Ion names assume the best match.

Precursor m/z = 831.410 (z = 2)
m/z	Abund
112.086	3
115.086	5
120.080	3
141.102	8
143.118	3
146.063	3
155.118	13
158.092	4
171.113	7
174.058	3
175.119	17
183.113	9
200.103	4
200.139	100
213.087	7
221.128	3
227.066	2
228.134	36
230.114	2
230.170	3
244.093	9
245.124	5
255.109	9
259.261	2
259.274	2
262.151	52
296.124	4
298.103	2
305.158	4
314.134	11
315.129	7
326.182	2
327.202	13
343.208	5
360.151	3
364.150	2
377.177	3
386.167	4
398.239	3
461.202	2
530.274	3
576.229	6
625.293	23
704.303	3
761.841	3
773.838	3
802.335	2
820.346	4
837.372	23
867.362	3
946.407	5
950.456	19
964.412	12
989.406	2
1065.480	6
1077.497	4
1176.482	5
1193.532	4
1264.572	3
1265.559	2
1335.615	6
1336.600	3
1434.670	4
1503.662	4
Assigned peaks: 200.139 (a2+); 262.151 (y2+); 228.134 (b2+); 625.293 (y5+); 837.372 (y7+); 950.456 (y8+); 175.119 (y1+); 327.202 (b3+); 314.134 (int. PDT); 244.093 (int. QD); 213.087 (int. PD); 315.129 (int. AQD); 171.113 (int. VA); 1065.480 (y9+); 576.229 (int. PDTFD); 1335.615 (y12+); 245.124 (y2-NH3+); 158.092 (y1-NH3+); 820.346 (y7-NH3+); 386.167 (int. AAQD); 1193.532 (y10+); 296.124 (int. PDT-H2O); 200.103 (int. AQ); 1434.670 (y13+); 112.086 (immonium R-NH3); 143.118 (int. VA-CO); 377.177 (y3+); 360.151 (y3-NH3+); 1264.572 (y11+); 398.239 (b4+); 120.080 (immonium F); 364.150 (int. DTF); 461.202 (int. PDTF)
Putative IDs:
* NIVAAQDLPDTFDSR, probability 0.99
Modifications: none
Calculated monoisotopic mass: 1660.8057 Da
Intensity explained: 75%
Bond coverage: 11 of 14
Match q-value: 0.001
From protein: Cathepsin B-like cysteine proteinase (MGAL_10B076451, A0A8B6DHE3)
Position in protein: 77-91
Organism: Mytilus galloprovincialis
Measured neutral mass: 1660.805 Da

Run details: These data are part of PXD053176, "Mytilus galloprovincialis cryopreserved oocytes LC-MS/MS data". The sample originates from Mytilus galloprovincialis. The peptides come from proteins digested with trypsin. The data come from LTQ Orbitrap Elite.